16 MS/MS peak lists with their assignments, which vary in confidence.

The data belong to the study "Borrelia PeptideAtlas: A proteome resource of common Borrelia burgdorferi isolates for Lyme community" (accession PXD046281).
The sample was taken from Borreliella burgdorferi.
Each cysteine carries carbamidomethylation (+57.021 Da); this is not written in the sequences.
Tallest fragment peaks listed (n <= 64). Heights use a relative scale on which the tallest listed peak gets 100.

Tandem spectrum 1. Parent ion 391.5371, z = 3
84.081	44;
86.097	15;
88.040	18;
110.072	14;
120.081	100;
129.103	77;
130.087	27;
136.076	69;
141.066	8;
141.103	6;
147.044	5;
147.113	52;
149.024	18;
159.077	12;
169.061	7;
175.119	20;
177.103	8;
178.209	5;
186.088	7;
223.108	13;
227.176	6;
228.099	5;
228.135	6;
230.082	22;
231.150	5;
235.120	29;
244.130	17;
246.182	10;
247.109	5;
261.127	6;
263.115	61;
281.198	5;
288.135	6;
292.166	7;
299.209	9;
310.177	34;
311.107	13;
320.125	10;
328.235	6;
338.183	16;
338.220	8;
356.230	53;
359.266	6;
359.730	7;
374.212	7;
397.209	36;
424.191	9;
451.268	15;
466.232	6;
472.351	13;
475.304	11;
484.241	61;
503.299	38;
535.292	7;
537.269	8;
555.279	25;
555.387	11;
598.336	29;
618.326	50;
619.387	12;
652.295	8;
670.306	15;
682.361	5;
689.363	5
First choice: no peptide assigned

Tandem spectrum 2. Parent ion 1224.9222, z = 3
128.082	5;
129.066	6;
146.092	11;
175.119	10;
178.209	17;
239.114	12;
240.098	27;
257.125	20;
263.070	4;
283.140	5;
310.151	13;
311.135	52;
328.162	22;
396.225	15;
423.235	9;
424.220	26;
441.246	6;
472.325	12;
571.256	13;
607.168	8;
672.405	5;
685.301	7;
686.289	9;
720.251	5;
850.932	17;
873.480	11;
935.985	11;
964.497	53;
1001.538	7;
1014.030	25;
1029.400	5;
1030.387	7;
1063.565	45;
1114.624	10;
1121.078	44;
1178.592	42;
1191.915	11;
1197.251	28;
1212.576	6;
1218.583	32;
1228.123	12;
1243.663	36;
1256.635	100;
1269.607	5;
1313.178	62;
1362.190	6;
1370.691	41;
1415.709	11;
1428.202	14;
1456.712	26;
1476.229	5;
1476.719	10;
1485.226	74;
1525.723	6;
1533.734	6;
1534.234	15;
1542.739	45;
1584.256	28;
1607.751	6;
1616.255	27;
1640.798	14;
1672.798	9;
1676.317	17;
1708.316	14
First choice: QQALM(ox)DGGDDIGVDDVVGGIREGDELQSNAELLAR via the M+1 peak
Confidence in the match: very high, 99%
Identified fragments: 1256.635 y_24++ | 1485.226 y_29++ | 1313.178 y_25++ | 964.497 y_18++ | 311.135 b_3-NH3 | 1542.739 y_30++ | 1063.565 y_20++ | 1121.078 y_21++ | 1178.592 y_22++ | 1370.691 y_26++ | 1243.663 y_11 | 1218.583 prec-H2O+++ | 1584.256 y_31-CH4SO++ | 240.098 b_2-NH3 | 1616.255 y_31++ | 424.220 b_4-NH3 | 1456.712 y_28++ | 1014.030 y_19++ | 328.162 b_3 | 257.125 b_2 | 850.932 y_15++ | 1676.317 y_33-CH4SO++ | 1534.234 y_30-NH3++ | 1640.798 y_32-CH4SO++ | 1708.316 y_33++ | 1428.202 y_27++ | 571.256 b_5-NH3 | 310.151 b_3-H2O | 1228.123 y_23++ | 239.114 b_2-H2O | 472.325 y_4 | 935.985 y_17++ | 873.480 y_8 | 1415.709 y_13 | 1476.719 y_29-NH3++ | 1114.624 y_10 | 175.119 y_1 | 423.235 b_4-H2O | 1672.798 y_32++ | 1030.387 b_10-NH3 | 685.301 b_6-H2O | 1001.538 y_9 | 1362.190 y_26-NH3++ | 441.246 b_4 | 1533.734 y_30-H2O++ | 1607.751 y_31-NH3++ | 1476.229 y_29-H2O++ | 672.405 y_6 | 1029.400 b_10-H2O | 263.070 M(ox)D internal

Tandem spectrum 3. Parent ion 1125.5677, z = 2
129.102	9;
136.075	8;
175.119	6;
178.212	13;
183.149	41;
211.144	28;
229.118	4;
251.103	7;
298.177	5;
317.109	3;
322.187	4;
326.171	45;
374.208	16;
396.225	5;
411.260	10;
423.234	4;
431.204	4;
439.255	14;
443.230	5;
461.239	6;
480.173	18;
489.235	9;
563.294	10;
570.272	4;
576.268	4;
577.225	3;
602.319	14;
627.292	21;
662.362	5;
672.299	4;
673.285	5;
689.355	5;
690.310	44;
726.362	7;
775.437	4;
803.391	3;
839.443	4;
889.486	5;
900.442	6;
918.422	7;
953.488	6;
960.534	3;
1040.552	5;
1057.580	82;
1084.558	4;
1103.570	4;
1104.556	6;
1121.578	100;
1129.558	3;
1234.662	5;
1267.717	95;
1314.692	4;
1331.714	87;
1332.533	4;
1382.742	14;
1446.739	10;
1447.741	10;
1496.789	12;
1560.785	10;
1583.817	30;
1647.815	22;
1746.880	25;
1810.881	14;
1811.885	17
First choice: IDPIYSNDPIPANLVGM(ox)TFR via the M+1 peak
Confidence in the match: very high, 99%
Identified fragments: 1121.578 y_10 | 1267.717 y_12-CH4SO | 1331.714 y_12 | 1057.580 y_10-CH4SO | 326.171 b_3 | 690.310 PIYSND internal | 183.149 PI-CO internal | 1583.817 y_15-CH4SO | 211.144 PI internal | 1746.880 y_16-CH4SO | 1647.815 y_15 | 627.292 y_5 | 480.173 YSND internal | 1811.885 y_16 isotope | 374.208 PIY internal | 439.255 b_4 | 602.319 b_5 | 1810.881 y_16 | 1382.742 y_13-CH4SO | 1496.789 y_14-CH4SO | 563.294 y_5-CH4SO | 1560.785 y_14 | 1447.741 y_13 isotope | 1446.739 y_13 | 411.260 a_4 | 489.235 DPIY internal | 136.075 Y immonium | 726.362 y_6 | 918.422 b_8 | 251.103 YS internal | 953.488 y_8 | 175.119 y_1 | 1104.556 y_10-NH3 | 461.239 PIYS internal | 689.355 b_6 | 662.362 y_6-CH4SO | 298.177 a_3 | 1234.662 y_11 | 889.486 y_8-CH4SO | 396.225 IPAN internal | 423.234 y_3 | 839.443 y_7 | 322.187 y_2 | 229.118 b_2 | 1314.692 y_12-NH3 | 570.272 y_4 | 1103.570 y_10-H2O | 775.437 y_7-CH4SO | 960.534 y_9-CH4SO | 803.391 b_7 | 317.109 SND internal

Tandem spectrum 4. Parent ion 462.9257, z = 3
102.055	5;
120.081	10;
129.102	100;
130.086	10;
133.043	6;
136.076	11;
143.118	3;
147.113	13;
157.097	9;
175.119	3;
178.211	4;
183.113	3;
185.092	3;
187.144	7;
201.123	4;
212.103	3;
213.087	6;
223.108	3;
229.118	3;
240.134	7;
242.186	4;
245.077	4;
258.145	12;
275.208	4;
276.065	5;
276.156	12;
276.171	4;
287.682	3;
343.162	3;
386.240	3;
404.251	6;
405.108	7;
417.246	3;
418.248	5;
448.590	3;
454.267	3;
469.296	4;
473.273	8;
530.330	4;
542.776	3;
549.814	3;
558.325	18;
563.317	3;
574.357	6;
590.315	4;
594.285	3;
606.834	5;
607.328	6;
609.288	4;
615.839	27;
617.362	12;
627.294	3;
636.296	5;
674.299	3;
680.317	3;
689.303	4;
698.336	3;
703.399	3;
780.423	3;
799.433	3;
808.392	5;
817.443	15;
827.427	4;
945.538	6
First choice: (ac)-LDGLKNEGLKEK via the M+1 peak
Confidence in the match: very high, 99%
Identified fragments: 129.102 y_1-H2O | 615.839 y_11++ | 558.325 y_10++ | 817.443 y_7 | 147.113 y_1 | 258.145 y_2-H2O | 276.156 y_2 | 130.086 y_1-NH3 | 473.273 y_8++ | 574.357 y_5 | 404.251 y_3 | 607.328 y_11-NH3++ | 945.538 y_8 | 606.834 y_11-H2O++ | 102.055 E immonium | 703.399 y_6 | 549.814 y_10-NH3++ | 287.682 y_5++ | 799.433 y_7-H2O | 386.240 y_3-H2O

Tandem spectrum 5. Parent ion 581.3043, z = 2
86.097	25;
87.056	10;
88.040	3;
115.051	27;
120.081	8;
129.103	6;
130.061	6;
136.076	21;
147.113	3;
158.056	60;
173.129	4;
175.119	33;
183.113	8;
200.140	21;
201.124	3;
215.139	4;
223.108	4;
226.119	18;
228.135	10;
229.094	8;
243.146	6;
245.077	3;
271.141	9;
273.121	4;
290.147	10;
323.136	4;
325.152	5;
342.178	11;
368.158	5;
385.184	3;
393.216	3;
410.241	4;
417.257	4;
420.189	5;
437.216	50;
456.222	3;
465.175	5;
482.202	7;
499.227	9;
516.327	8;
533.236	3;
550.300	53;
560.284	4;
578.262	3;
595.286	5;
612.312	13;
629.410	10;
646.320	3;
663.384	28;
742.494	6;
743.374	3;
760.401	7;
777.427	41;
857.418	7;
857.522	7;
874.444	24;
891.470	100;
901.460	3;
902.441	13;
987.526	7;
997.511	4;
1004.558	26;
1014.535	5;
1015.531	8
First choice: (ac)-N(deam)INNLIFDR
Confidence in the match: high, 85%
Identified fragments: 891.470 y_7 | 550.300 y_4 | 437.216 y_3 | 777.427 y_6 | 175.119 y_1 | 663.384 y_5 | 1004.558 y_8 | 86.097 L/I immonium | 874.444 y_7-NH3 | 200.140 IN-CO internal | 342.178 INN internal | 228.135 IN internal | 290.147 y_2 | 87.056 N immonium | 120.081 F immonium | 229.094 NN internal | 987.526 y_8-NH3 | 760.401 y_6-NH3 | 420.189 y_3-NH3 | 273.121 y_2-NH3 | 88.040 D immonium

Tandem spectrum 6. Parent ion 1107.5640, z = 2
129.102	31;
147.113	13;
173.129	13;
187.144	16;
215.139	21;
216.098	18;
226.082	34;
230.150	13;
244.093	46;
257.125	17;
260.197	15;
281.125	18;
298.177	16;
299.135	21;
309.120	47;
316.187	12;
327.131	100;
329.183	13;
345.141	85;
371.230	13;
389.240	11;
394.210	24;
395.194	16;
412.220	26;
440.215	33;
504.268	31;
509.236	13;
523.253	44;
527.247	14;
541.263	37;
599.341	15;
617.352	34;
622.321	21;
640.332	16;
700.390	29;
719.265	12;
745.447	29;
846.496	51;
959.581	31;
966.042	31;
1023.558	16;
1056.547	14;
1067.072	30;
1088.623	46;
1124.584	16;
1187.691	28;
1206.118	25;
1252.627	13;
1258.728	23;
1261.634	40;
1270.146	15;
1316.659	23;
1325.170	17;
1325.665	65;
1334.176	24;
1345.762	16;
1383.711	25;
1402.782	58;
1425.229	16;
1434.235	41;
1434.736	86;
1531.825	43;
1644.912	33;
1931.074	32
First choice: unidentified

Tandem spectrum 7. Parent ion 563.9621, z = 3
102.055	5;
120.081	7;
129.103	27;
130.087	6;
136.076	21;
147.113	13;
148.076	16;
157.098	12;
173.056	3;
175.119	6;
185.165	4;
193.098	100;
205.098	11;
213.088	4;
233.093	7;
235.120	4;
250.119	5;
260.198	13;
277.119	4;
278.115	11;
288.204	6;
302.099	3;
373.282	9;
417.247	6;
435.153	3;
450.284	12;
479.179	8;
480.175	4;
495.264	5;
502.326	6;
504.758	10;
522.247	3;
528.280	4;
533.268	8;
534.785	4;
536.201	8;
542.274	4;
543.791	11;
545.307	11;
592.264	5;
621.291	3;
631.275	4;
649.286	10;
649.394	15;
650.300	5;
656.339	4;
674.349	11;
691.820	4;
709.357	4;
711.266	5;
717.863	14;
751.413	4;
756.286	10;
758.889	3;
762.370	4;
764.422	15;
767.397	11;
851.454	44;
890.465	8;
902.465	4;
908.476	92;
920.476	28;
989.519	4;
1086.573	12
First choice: (ac)-IVSFNPHTSVDFRK via the M+1 peak
Confidence in the match: high, 90%
Identified fragments: 129.103 y_1-H2O | 717.863 y_12++ | 147.113 y_1 | 1086.573 y_9 | 450.284 y_3 | 674.349 y_11++ | 543.791 y_9++ | 767.397 y_13++ | 120.081 F immonium | 130.087 y_1-NH3 | 495.264 y_8++ | 751.413 y_6 | 534.785 y_9-H2O++ | 989.519 y_8 | 758.889 y_13-NH3++

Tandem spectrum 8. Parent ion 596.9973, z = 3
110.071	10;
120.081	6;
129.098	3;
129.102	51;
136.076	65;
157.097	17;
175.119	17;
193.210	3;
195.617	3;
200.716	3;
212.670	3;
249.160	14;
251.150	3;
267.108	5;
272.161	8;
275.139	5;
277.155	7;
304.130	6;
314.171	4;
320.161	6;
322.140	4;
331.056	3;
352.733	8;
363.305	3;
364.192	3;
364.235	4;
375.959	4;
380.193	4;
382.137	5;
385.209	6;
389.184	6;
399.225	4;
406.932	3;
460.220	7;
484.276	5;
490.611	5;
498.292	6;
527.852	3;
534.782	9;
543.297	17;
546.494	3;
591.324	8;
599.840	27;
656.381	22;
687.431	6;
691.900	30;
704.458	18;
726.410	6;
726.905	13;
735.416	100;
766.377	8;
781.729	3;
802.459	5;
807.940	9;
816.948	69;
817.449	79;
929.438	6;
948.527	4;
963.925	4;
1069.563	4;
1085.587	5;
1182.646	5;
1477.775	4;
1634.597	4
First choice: (ac)-LYSAILHEDFLIRR via the M+1 peak
Confidence in the match: very high, 99%
Identified fragments: 735.416 y_12++ | 817.449 y_13++ isotope | 816.948 y_13++ | 136.076 Y immonium | 691.900 y_11++ | 599.840 y_9++ | 656.381 y_10++ | 704.458 y_5 | 175.119 y_1 | 543.297 y_8++ | 726.905 y_12-NH3++ | 110.071 H immonium | 807.940 y_13-H2O++ | 534.782 y_8-NH3++ | 352.733 y_5++ | 591.324 y_9-NH3++ | 272.161 SAI internal | 120.081 F immonium | 687.431 y_5-NH3 | 304.130 YSA-H2O internal | 726.410 y_12-H2O++ | 490.611 y_12+++ | 267.108 HE internal | 1085.587 y_8 | 802.459 y_6-NH3 | 382.137 HED internal | 364.235 ILH internal | 948.527 y_7 | 380.193 LHE internal | 322.140 YSA internal | 251.150 LH internal

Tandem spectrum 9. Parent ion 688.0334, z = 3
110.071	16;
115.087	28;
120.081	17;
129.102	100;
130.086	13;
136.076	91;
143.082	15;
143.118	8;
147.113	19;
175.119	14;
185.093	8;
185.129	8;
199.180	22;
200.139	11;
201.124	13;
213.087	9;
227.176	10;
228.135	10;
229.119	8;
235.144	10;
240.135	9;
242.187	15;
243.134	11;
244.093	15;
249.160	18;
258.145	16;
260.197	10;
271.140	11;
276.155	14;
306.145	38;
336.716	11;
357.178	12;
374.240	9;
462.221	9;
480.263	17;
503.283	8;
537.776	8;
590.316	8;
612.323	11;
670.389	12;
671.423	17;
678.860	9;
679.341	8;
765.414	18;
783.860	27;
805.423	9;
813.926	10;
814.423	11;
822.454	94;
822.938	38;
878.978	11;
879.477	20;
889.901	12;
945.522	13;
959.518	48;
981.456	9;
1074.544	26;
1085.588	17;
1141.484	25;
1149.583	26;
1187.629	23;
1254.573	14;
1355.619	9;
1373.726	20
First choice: (ac)-VYIN(deam)GVSVIDHPINVHSR
Confidence in the match: moderate, 80%
Alternative assignments: (ac)-VYINGVSVIDHPINVHSR via the M+1 peak (very low, 5%)
Identified fragments (first sequence): 822.454 y_7 | 136.076 Y immonium | 959.518 y_8 | 1074.544 y_9 | 1187.629 y_10 | 1373.726 y_12 | 879.477 y_16++ | 765.414 y_14++ | 480.263 y_8++ | 110.071 H immonium | 175.119 y_1 | 201.124 IN(deam)-CO internal | 612.323 y_5 | 814.423 y_15-H2O++ isotope | 200.139 IN-CO internal | 813.926 y_15-H2O++ | 228.135 IN internal | 678.860 y_12-NH3++ | 229.119 IN(deam) internal | 537.776 y_9++

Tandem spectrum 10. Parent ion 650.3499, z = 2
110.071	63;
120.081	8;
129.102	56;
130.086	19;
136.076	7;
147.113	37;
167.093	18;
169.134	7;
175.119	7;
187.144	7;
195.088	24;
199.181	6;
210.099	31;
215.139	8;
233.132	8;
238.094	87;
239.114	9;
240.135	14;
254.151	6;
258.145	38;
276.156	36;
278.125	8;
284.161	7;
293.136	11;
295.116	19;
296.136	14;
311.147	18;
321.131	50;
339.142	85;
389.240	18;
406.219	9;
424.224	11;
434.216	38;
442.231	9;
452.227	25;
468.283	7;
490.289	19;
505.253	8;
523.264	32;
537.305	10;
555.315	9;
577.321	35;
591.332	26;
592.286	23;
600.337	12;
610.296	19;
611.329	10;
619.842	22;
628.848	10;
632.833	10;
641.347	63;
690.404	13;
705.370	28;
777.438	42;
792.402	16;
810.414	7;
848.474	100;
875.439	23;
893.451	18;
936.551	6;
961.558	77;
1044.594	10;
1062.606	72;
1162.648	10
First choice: (ac)-GHTIASISTIEK via the M+1 peak
Confidence in the match: high, 90%
Identified fragments: 848.474 y_8 | 961.558 y_9 | 1062.606 y_10 | 110.071 H immonium | 129.102 y_1-H2O | 777.438 y_7 | 258.145 y_2-H2O | 147.113 y_1 | 276.156 y_2 | 577.321 y_5 | 591.332 y_11-H2O++ | 130.086 y_1-NH3 | 490.289 y_4 | 389.240 y_3 | 690.404 y_6 | 600.337 y_11++ | 1044.594 y_10-H2O | 239.114 HT internal | 215.139 TI internal | 187.144 TI-CO internal

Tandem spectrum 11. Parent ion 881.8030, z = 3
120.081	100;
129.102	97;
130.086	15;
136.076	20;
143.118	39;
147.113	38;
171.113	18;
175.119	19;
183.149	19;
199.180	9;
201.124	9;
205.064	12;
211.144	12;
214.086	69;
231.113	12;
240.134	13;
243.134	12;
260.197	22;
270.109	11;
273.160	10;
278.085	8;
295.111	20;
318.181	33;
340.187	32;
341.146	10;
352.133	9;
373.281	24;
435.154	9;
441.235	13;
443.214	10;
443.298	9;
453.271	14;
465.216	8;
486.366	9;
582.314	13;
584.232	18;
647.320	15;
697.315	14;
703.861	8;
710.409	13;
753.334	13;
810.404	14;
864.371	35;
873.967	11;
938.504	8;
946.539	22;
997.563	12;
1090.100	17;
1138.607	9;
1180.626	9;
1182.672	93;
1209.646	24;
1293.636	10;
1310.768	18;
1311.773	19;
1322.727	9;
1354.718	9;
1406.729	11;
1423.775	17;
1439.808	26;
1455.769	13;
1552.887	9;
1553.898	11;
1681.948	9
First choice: GIFM(ox)GETPIEIEKPENQDIILLK
Confidence in the match: very high, 99%
Identified fragments: 120.081 F immonium | 129.102 y_1-H2O | 1182.672 y_10 | 143.118 a_2 | 147.113 y_1 | 318.181 b_3 | 340.187 PIE internal | 1439.808 y_12 | 373.281 y_3 | 260.197 y_2 | 946.539 y_16++ | 1311.773 y_11 isotope | 584.232 PENQD internal | 1310.768 y_11 | 171.113 b_2 | 1090.100 y_19++ | 130.086 y_1-NH3 | 453.271 PIEI internal | 697.315 PENQDI internal | 441.235 ETPI internal | 582.314 PIEIE internal | 710.409 PIEIEK internal | 1553.898 y_13 isotope | 341.146 PEN internal | 1681.948 y_14 | 1552.887 y_13 | 435.154 M(ox)GET internal | 352.133 FM(ox)G internal | 486.366 y_4 | 465.216 b_4

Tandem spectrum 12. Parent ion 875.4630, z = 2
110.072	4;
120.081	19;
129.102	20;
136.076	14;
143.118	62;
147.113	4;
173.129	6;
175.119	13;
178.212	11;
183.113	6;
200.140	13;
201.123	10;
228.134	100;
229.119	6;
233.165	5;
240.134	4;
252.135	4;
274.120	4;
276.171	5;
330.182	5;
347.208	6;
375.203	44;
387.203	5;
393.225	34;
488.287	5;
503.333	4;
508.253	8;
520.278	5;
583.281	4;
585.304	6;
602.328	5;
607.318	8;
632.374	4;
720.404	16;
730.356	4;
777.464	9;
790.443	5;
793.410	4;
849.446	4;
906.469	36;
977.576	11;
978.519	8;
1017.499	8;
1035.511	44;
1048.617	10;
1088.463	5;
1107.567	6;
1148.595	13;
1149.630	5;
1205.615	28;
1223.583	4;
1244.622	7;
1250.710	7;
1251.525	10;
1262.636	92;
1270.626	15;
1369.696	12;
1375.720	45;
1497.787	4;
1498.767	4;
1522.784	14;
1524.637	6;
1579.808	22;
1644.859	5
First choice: unidentified

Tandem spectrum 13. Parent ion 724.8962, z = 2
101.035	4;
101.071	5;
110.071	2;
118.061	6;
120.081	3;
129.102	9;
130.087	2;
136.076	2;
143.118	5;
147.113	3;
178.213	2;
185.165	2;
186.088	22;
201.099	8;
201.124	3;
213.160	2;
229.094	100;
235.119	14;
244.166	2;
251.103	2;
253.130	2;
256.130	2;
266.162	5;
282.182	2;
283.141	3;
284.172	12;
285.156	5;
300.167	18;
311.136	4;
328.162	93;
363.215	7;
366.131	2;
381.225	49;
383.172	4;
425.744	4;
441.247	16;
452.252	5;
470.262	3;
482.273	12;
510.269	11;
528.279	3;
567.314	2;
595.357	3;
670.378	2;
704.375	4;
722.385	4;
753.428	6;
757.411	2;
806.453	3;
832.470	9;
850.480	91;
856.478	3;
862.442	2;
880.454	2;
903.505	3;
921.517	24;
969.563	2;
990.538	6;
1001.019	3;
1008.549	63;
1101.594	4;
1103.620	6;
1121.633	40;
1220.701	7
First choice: (ac)-GQ(deam)VLSAPGTITPHK
Confidence in the match: high, 90%
Identified fragments: 850.480 y_8 | 1008.549 y_10 | 381.225 y_3 | 1121.633 y_11 | 921.517 y_9 | 235.119 PH internal | 482.273 y_4 | 284.172 y_2 | 129.102 y_1-H2O | 832.470 y_8-H2O | 1220.701 y_12 | 363.215 y_3-H2O | 753.428 y_7 | 1103.620 y_11-H2O | 990.538 y_10-H2O | 266.162 y_2-H2O | 425.744 y_8++ | 470.262 PGTIT internal | 147.113 y_1 | 595.357 y_5 | 201.124 LS internal | 903.505 y_9-H2O | 213.160 VL internal | 185.165 VL-CO internal | 256.130 SAP internal | 110.071 H immonium | 130.087 y_1-NH3 | 567.314 PGTITP internal

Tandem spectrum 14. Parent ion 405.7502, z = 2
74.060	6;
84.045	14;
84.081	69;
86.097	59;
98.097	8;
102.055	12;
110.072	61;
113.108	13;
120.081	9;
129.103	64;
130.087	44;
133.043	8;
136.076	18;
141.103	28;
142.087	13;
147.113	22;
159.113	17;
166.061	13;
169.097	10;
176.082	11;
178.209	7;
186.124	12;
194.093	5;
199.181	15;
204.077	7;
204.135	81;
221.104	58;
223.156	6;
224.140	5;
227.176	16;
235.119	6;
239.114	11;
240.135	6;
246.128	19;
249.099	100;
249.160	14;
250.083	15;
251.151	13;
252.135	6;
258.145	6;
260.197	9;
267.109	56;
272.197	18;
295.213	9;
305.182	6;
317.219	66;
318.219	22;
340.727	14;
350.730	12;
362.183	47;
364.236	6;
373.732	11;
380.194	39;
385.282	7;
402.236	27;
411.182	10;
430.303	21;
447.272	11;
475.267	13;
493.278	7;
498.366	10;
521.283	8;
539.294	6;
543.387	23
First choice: (ac)-HSLIGLK via the M+1 peak
Confidence in the match: very high, 99%
Identified fragments: 249.099 b_2-H2O | 84.081 K-NH3 immonium | 317.219 y_3 | 129.103 y_1-H2O | 110.072 H immonium | 86.097 L/I immonium | 267.109 b_2 | 362.183 b_3-H2O | 130.087 y_1-NH3 | 380.194 b_3 | 543.387 y_5 | 147.113 y_1 | 318.219 y_3 isotope | 430.303 y_4 | 272.197 y_5++ | 227.176 LI internal | 199.181 LI-CO internal | 475.267 b_4-H2O | 239.114 a_2 | 260.197 y_2 | 493.278 b_4

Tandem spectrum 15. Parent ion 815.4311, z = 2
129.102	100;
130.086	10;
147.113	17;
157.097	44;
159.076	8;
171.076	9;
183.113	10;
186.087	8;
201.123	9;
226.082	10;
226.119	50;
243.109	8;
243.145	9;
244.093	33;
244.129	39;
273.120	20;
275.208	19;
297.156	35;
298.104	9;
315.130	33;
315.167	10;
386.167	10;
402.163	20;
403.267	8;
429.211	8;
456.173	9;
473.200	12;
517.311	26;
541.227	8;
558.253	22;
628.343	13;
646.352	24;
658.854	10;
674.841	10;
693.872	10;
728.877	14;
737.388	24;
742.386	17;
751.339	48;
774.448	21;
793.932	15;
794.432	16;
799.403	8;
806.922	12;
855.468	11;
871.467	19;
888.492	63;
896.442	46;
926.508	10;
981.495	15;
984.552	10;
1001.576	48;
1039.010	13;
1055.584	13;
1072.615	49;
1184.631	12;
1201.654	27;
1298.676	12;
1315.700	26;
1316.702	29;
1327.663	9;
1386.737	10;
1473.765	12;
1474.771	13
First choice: (ac)-ISANEAINKENQKK via the M+1 peak
Confidence in the match: high, 85%
Identified fragments: 129.102 y_1-H2O | 888.492 y_7 | 1072.615 y_9 | 1001.576 y_8 | 315.130 ANE internal | 1316.702 y_11 isotope | 1201.654 y_10 | 1315.700 y_11 | 517.311 y_4 | 737.388 y_13++ | 646.352 y_5 | 774.448 y_6 | 402.163 SANE internal | 273.120 SAN internal | 275.208 y_2 | 871.467 y_7-NH3 | 147.113 y_1 | 728.877 y_13-NH3++ | 1474.771 y_13 isotope | 628.343 y_5-H2O | 1055.584 y_9-NH3 | 1184.631 y_10-NH3 | 1298.676 y_11-NH3 | 1473.765 y_13 | 693.872 y_12++ | 1386.737 y_12 | 984.552 y_8-NH3 | 130.086 y_1-NH3 | 386.167 ANEA internal | 403.267 y_3

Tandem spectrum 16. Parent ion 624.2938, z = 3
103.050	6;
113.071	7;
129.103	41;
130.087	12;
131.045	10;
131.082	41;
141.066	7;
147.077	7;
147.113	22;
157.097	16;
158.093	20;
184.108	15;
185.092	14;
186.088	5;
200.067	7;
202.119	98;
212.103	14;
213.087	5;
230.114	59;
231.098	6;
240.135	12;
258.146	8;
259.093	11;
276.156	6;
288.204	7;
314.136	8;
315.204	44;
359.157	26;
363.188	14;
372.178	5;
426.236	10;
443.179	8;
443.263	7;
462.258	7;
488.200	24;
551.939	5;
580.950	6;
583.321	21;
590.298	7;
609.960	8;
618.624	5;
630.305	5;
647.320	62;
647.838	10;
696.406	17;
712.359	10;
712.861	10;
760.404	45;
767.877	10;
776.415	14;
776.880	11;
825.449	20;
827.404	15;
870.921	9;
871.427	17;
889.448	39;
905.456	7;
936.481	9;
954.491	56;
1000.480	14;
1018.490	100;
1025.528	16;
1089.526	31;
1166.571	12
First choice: unassigned